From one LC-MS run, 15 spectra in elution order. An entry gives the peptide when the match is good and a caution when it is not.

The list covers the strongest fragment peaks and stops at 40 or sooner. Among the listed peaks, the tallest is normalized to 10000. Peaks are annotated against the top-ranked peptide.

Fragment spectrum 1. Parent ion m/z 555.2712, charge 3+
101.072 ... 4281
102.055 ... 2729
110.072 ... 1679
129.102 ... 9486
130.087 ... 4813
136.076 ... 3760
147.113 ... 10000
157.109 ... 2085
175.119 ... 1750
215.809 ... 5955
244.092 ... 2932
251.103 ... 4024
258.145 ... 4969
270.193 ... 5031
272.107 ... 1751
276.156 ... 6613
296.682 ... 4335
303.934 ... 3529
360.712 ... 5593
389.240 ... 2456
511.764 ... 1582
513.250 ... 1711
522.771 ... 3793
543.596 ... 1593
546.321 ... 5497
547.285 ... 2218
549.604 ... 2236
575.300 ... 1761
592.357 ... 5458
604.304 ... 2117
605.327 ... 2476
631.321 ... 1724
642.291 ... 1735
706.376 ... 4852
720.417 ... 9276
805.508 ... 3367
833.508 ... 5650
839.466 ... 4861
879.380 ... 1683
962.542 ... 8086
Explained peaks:
m/z 147.11: y1 +K
m/z 605.33: y5
m/z 706.38: y6 +T
m/z 511.76: y9²⁺ +STQ
m/z 272.11: b2 +C[Pyro-carbamidomethyl]K
m/z 513.25: b4 +QL
m/z 642.29: b5 +E
m/z 129.10: y1-H2O
m/z 130.09: y1-NH3
m/z 101.07: Imm-Q
m/z 102.06: Imm-E
Candidate peptides: {"C[Pyro-carbamidomethyl]KQLESTQTESNKK": "tentative, 40%"}

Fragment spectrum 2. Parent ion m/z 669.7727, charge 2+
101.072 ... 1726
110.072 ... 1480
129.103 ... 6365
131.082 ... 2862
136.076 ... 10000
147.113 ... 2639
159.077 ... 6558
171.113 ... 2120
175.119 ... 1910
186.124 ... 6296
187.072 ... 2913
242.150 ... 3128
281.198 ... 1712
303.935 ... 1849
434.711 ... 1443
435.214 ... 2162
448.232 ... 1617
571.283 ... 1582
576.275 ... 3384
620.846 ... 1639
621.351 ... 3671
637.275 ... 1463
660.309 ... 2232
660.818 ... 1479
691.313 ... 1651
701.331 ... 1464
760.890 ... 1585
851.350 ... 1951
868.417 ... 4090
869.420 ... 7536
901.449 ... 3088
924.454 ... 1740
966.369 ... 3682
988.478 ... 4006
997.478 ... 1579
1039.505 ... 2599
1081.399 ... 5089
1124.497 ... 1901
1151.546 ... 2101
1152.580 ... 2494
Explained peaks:
m/z 175.12: y1 +R
m/z 448.23: y3 +SW
m/z 691.31: y5 +QD
m/z 851.35: y6 +C[Carbamidomethyl]
m/z 966.37: y7 +N[Deamidated]
m/z 1081.40: y8 +D
m/z 159.08: b2 +SA
m/z 131.08: a2
m/z 101.07: Imm-Q
Candidate peptides: {"SAVDN[Deamidated]C[Carbamidomethyl]QDSWR": "firm, 99%"}
Molecular formula: C53H79N17O22S
Calculated mass: 1337.5306 Da
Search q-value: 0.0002
Stretches of unproven order: S1-A2, Q7-D8, S9-W10

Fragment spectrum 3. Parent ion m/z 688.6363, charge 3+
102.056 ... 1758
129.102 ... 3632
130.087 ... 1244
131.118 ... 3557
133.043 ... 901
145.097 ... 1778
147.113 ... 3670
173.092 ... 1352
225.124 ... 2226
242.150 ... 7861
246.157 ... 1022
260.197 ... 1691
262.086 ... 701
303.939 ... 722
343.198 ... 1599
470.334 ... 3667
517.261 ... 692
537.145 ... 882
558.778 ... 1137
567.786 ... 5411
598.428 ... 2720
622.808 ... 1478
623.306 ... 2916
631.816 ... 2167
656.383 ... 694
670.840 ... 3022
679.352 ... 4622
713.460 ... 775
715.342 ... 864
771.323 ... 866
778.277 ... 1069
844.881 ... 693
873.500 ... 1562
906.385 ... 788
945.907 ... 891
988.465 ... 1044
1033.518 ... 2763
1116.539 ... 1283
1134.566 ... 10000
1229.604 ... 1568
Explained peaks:
m/z 246.16: y2 +AR
m/z 715.34: y7
m/z 844.88: y16²⁺
m/z 945.91: y18²⁺ +DS
m/z 173.09: b2 +TA
m/z 145.10: a2
m/z 102.06: Imm-E
m/z 133.04: Imm-C(cam)
Candidate peptides: {"TADSGAYTC[Carbamidomethyl]VAHNPAGEDAR via the M+1 peak": "tentative, 60%"}

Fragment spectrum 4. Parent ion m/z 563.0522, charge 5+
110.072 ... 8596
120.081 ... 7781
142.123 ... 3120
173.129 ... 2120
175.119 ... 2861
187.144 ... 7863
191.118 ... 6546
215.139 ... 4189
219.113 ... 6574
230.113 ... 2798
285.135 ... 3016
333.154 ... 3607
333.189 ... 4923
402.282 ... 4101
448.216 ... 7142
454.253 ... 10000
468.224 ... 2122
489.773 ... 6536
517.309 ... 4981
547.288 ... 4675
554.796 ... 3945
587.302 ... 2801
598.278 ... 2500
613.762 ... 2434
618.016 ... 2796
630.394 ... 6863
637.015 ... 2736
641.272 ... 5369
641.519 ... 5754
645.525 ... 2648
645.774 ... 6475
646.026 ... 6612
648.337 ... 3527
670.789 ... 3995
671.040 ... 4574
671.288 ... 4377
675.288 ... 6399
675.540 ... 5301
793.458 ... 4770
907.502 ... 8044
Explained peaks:
m/z 175.12: y1 +R
m/z 333.19: y3 +GT
m/z 448.22: y4 +D
m/z 547.29: y5 +V
m/z 648.34: y6 +T
m/z 598.28: y11²⁺
m/z 215.14: b2 +LT
m/z 187.14: a2
m/z 110.07: Imm-H
m/z 120.08: Imm-F
Candidate peptides: {"LTQFHFHW[Dioxidation]GNSNDHGSEHTVDGTR": "speculative, 30%"}

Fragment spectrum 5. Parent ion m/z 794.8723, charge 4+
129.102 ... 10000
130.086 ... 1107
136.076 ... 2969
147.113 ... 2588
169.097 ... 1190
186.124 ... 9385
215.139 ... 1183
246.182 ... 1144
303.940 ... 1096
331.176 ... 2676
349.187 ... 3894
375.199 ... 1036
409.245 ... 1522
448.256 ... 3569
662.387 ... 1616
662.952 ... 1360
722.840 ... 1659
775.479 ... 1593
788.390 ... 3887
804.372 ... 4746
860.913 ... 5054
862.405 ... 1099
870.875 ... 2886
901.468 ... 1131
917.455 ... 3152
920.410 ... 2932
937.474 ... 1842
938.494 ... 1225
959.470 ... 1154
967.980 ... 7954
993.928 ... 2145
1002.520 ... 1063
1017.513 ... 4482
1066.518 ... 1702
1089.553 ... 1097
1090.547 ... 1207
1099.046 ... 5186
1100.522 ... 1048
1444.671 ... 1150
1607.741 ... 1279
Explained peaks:
m/z 147.11: y1 +K
m/z 375.20: y4 +GNG
m/z 788.39: y8
m/z 901.47: y9 +L
m/z 1002.52: y10 +T
m/z 1089.55: y11 +S
m/z 870.88: b16²⁺
m/z 920.41: b17²⁺ +V
m/z 993.93: b18²⁺ +M[Oxidation]
m/z 662.95: b18³⁺
m/z 129.10: y1-H2O
m/z 130.09: y1-NH3
m/z 186.12: y2-H2O
m/z 937.47: y19-H2O²⁺
m/z 1090.55: y11 iso1
Candidate peptides: {"C[Carbamidomethyl]NVSSLHTSHC[Carbamidomethyl]LASGEVM[Oxidation]VSTLGDLQGNGK via the M+2 peak": "good, 90%"}
Molecular formula: C128H212N40O48S3
Calculated mass: 3173.4540 Da
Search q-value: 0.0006
Stretches of unproven order: C1-E16, G23-Q26, G27-G29

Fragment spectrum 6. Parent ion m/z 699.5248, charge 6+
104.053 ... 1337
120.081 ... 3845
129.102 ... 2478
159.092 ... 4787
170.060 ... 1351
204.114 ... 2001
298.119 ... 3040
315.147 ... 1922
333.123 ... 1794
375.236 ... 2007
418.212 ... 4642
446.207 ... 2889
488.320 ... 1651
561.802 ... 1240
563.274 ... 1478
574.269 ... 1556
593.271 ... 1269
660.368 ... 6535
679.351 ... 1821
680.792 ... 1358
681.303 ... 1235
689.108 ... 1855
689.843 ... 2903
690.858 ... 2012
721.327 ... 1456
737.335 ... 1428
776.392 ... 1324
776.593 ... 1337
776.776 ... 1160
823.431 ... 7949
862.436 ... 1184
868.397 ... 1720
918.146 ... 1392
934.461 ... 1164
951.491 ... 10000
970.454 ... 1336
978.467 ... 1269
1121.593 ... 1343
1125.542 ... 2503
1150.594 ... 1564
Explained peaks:
m/z 1150.59: y10
m/z 862.44: y15²⁺
m/z 918.15: y23³⁺
m/z 315.15: b2 +WQ
m/z 129.10: y1-H2O
m/z 298.12: b2-NH3
m/z 970.45: b17-H2O²⁺
m/z 120.08: Imm-F
m/z 159.09: Imm-W
Candidate peptides: {"WQPTATEPVKDADPHFHHFLLSQTEKPAVC[Carbamidomethyl]YQAITK via the M+1 peak": "tentative, 60%"}

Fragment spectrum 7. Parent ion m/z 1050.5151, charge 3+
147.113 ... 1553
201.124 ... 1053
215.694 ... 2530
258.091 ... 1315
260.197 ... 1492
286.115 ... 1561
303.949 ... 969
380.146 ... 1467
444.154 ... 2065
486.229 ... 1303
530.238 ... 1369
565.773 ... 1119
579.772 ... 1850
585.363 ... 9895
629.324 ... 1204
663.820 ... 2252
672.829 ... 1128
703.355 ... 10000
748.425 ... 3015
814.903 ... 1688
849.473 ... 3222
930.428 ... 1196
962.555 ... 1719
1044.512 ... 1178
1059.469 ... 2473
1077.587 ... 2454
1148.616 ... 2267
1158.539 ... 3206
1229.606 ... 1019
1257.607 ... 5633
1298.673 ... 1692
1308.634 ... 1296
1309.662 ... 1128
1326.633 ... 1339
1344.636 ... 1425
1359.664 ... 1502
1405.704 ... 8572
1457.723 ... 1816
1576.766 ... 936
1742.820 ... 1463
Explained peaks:
m/z 147.11: y1 +K
m/z 260.20: y2 +I
m/z 585.36: y5 +PEV
m/z 748.43: y6 +Y
m/z 849.47: y7 +T
m/z 962.56: y8 +L
m/z 1077.59: y9 +D
m/z 1148.62: y10 +A
m/z 1405.70: y12 +PC[Carbamidomethyl]
m/z 703.36: y12²⁺
m/z 1576.77: y14 +GN
m/z 930.43: b10
m/z 1059.47: b11 +E
m/z 530.24: b11²⁺
m/z 1158.54: b12 +V
m/z 579.77: b12²⁺
m/z 1257.61: b13 +V
m/z 1344.64: b14 +S
m/z 672.83: b14²⁺
m/z 1457.72: b15 +I
m/z 814.90: b17²⁺ +NG
m/z 1742.82: b18 +N
m/z 1326.63: b14-H2O
m/z 663.82: b14-H2O²⁺
m/z 1229.61: a13
m/z 201.12: int SI
m/z 258.09: int PC[Carbamidomethyl]
m/z 286.12: int NGN
m/z 444.15: int PC[Carbamidomethyl]AD
Candidate peptides: {"ASGSGLREGDEVVSINGNPC[Carbamidomethyl]ADLTYPEVIK via the M+2 peak": "good, 95%"}
Molecular formula: C133H215N37O49S
Calculated mass: 3146.5190 Da
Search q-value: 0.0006
Stretches of unproven order: A1-D10, P19-C20, P26-V28

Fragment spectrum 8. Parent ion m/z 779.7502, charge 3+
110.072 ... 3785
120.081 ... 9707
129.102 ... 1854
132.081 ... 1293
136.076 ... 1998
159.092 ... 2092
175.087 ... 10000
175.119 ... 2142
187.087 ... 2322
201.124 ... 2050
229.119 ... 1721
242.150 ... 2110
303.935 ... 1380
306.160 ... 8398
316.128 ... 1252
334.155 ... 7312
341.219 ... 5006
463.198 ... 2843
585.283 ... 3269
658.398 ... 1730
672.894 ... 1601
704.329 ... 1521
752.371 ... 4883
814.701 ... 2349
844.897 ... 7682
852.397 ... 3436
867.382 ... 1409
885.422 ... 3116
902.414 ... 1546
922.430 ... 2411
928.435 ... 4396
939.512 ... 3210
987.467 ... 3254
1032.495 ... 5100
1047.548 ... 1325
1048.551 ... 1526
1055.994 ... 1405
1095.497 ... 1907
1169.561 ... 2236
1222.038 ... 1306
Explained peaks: none
Candidate peptides: not identified

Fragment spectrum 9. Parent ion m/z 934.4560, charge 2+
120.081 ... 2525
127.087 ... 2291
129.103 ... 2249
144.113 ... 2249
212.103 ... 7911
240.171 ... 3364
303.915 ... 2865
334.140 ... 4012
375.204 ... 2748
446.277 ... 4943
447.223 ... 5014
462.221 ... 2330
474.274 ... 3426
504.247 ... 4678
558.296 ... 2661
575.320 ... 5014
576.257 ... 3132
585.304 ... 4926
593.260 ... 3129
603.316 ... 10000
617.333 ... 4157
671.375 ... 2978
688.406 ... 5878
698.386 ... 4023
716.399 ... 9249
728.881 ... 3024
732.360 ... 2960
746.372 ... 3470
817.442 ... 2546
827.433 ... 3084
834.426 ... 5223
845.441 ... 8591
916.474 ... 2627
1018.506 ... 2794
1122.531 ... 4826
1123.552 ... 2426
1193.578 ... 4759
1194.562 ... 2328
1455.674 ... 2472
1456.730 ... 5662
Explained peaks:
m/z 462.22: y4
m/z 593.26: y5 +M
m/z 1122.53: y10
m/z 1193.58: y11 +A
m/z 1455.67: y13 +DF
m/z 746.37: b6
m/z 129.10: y1-H2O
m/z 144.11: a1
m/z 120.08: Imm-F
Candidate peptides: {"K[Carbamyl]LQDFASTIEVMEEGK": "tentative, 40%"}

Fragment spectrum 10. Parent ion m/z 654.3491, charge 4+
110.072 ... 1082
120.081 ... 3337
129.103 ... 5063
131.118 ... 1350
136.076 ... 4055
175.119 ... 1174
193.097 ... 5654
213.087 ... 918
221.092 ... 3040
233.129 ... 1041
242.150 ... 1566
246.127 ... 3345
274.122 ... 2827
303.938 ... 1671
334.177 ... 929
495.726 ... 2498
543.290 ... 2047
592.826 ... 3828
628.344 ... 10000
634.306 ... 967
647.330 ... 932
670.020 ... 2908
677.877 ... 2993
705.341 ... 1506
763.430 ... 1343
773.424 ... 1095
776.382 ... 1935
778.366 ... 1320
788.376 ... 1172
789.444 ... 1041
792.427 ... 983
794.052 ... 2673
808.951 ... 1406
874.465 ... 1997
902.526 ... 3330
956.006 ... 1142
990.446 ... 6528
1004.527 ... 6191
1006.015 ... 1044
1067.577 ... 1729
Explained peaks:
m/z 175.12: y1 +R
m/z 647.33: y5
m/z 778.37: y6 +M
m/z 990.45: y8 +PD
m/z 495.73: y8²⁺
m/z 543.29: b10²⁺
m/z 592.83: b11²⁺ +V
m/z 628.34: b12²⁺ +A
m/z 677.88: b13²⁺ +V
m/z 110.07: Imm-H
Candidate peptides: {"HLLAHPSITDVAVIGVPDMTWGQR via the M+1 peak": "good, 90%"}
Molecular formula: C117H185N33O33S
Calculated mass: 2612.3533 Da
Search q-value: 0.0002
Stretches of unproven order: H1-D10, I14-V16, P17-D18, T20-Q23

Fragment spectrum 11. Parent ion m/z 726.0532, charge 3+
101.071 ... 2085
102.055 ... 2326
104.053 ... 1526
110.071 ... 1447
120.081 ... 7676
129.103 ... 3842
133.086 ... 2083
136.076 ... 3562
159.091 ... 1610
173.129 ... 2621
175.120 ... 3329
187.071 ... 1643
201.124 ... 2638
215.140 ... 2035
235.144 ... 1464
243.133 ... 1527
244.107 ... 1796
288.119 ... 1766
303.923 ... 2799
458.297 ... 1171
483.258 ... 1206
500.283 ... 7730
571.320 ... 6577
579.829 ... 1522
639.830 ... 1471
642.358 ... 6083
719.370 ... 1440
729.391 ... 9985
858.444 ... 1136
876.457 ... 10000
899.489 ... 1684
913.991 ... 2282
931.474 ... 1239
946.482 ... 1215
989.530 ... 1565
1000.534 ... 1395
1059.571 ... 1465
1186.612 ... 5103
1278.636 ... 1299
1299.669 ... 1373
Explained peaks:
m/z 175.12: y1 +R
m/z 500.28: y4 +PLD
m/z 571.32: y5 +A
m/z 642.36: y6 +A
m/z 729.39: y7 +S
m/z 876.46: y8 +F
m/z 989.53: y9 +I
m/z 1059.57: y19²⁺
m/z 244.11: b2 +GW
m/z 899.49: b8
m/z 1000.53: b9 +T
m/z 1186.61: b11 +GE
m/z 483.26: y4-NH3
m/z 858.44: y8-H2O
m/z 173.13: int VT-CO
m/z 187.07: int GE
m/z 201.12: int VT
m/z 215.14: int EI-CO
m/z 243.13: int EI
m/z 288.12: int TGE
m/z 102.06: Imm-E
m/z 120.08: Imm-F
m/z 159.09: Imm-W
Candidate peptides: {"GWLKIDSVTGEIFSAAPLDR via the M+1 peak": "firm, 99%"}
Molecular formula: C99H155N25O30
Calculated mass: 2174.1372 Da
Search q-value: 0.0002
Stretches of unproven order: L3-V8, G10-E11, P17-D19

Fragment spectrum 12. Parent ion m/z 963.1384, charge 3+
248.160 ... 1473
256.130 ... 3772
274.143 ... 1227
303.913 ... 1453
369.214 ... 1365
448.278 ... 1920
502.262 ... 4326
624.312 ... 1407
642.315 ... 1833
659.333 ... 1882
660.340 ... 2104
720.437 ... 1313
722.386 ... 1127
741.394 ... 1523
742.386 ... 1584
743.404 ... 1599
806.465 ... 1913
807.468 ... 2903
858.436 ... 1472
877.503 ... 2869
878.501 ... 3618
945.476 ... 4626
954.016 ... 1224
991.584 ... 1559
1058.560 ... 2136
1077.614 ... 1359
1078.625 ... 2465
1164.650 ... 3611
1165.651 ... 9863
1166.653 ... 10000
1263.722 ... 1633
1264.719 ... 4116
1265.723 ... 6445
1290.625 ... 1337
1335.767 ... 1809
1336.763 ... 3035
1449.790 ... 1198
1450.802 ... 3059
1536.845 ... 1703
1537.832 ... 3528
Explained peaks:
m/z 502.26: y4
m/z 743.40: y6 +LQ
m/z 858.44: y7 +D
m/z 945.48: y8 +S
m/z 1058.56: y9 +L
m/z 1290.63: y11 +TM
Candidate peptides: {"SVHSDILSLENQC[Carbamidomethyl]LTMLSDLQPTER via the M+1 peak": "good, 85%"}
Molecular formula: C120H200N34O44S2
Calculated mass: 2885.3899 Da
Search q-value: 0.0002
Stretches of unproven order: S1-L14, T15-M16, L20-Q21, P22-R25

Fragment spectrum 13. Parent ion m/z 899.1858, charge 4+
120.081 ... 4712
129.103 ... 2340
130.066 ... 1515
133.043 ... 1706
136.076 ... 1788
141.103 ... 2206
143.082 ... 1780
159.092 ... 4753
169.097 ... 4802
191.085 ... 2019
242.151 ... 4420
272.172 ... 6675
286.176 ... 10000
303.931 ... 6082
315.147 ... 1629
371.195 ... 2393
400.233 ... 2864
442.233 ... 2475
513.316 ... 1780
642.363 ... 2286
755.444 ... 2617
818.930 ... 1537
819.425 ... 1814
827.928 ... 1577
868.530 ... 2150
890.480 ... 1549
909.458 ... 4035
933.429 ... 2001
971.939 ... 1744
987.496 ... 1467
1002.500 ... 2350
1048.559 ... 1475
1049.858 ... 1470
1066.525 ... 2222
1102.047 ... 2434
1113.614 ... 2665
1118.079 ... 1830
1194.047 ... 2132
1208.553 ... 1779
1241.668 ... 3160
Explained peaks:
m/z 286.18: y3 +PAV
m/z 987.50: b8
m/z 827.93: b14²⁺
m/z 909.46: b15²⁺ +Y
m/z 1002.50: b16²⁺ +W
m/z 1066.53: b17²⁺ +Q
m/z 1102.05: b18²⁺ +A
m/z 818.93: b14-H2O²⁺
m/z 442.23: int QALE
m/z 120.08: Imm-F
m/z 133.04: Imm-C(cam)
m/z 136.08: Imm-Y
m/z 159.09: Imm-W
m/z 819.43: b14-H2O²⁺ iso1
Candidate peptides: {"IVAC[Carbamidomethyl]HFMKPQDLLTYWQALENSKEQDC[Carbamidomethyl]PAV via the M+2 peak": "tentative, 60%"}

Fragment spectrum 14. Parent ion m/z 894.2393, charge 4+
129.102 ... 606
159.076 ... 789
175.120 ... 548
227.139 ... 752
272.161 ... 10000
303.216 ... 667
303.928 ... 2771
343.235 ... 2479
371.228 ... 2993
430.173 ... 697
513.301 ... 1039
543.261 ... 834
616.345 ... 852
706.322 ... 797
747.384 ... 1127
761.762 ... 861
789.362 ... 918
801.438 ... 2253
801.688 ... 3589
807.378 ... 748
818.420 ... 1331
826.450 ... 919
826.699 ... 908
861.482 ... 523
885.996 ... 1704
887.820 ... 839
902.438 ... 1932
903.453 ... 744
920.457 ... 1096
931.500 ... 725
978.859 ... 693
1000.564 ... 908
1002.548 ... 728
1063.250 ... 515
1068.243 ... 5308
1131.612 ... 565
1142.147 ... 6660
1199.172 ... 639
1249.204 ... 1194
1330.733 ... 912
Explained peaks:
m/z 175.12: y1 +R
m/z 303.22: y2 +K
m/z 616.35: y5 +SPE
m/z 747.38: y6 +M
m/z 818.42: y7 +A
m/z 931.50: y8 +L
m/z 1131.61: y10 +SL
m/z 886.00: y16²⁺
m/z 1000.56: y18²⁺ +TK
m/z 1142.15: y21²⁺ +PSV
m/z 761.76: y21³⁺
m/z 1249.20: y23²⁺ +TI
m/z 1330.73: y24²⁺ +Y
m/z 1068.24: y29³⁺
m/z 159.08: b2 +TG
m/z 272.16: b3 +L
m/z 371.23: b4 +V
m/z 343.24: a4
m/z 430.17: int PTAC[Carbamidomethyl]
m/z 513.30: int PSVTK
m/z 543.26: int PTAC[Carbamidomethyl]L
m/z 706.32: int PTAC[Carbamidomethyl]LY
Candidate peptides: {"TGLVPTAC[Carbamidomethyl]LYTIPSVTKPSTQLLSLLAMSPEKR via the M+1 peak": "good, 90%"}
Molecular formula: C159H270N40O48S2
Calculated mass: 3571.9358 Da
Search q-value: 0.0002
Stretches of unproven order: T1-G2, P5-L9, T11-I12, P13-V15, T16-K17, P18-L23, S24-L25, S29-E31

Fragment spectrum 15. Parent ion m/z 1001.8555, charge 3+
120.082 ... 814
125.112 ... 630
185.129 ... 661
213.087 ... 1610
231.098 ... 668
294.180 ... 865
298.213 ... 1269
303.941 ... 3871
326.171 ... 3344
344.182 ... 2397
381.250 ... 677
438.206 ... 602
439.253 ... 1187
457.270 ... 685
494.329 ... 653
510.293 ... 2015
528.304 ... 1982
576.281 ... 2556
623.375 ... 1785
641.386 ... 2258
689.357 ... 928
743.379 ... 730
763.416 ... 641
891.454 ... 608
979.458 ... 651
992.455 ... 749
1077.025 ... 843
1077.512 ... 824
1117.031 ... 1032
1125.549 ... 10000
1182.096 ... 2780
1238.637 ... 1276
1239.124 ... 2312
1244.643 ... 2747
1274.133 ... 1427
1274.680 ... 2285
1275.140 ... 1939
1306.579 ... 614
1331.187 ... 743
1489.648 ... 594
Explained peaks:
m/z 294.18: y2 +FK
m/z 1077.03: y18²⁺
m/z 1125.55: y19²⁺ +P
m/z 1182.10: y20²⁺ +L
m/z 1238.64: y21²⁺ +L
m/z 1274.13: y22²⁺ +A
m/z 231.10: b2 +ET
m/z 344.18: b3 +L
m/z 457.27: b4 +L
m/z 528.30: b5 +A
m/z 641.39: b6 +L
m/z 1117.03: y19-NH3²⁺
m/z 213.09: b2-H2O
m/z 326.17: b3-H2O
m/z 439.25: b4-H2O
m/z 510.29: b5-H2O
m/z 623.38: b6-H2O
m/z 185.13: int LA
m/z 298.21: int LLA
m/z 381.25: int LLPG
m/z 120.08: Imm-F
Candidate peptides: {"ETLLALLPGLSISAHQNYAEW[Dioxidation]LQEFK": "speculative, 30%"}

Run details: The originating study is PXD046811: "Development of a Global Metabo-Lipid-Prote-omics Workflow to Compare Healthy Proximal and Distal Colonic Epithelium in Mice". Sample source (organism): Mus musculus. The proteins underwent trypsin digestion. Instrument used: Q Exactive HF-X. Fragmentation used: HCD.